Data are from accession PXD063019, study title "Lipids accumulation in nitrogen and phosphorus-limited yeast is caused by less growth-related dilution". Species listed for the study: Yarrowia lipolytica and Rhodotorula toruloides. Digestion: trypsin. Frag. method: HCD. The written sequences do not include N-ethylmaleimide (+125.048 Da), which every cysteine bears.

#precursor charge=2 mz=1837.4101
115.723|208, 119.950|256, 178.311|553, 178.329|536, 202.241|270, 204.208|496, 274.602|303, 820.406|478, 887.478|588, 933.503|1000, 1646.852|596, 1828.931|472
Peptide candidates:
1. (+42.01)-SIPTELHLPSSAQATAPPSSSTTPNSGQPTVQSEVK (60%)
Neutral mass: 3672.806 Da
Assignments:
  820.406 b7
  887.478 y8
  933.503 b8
  1646.852 b16
  1828.931 precursor-NH3++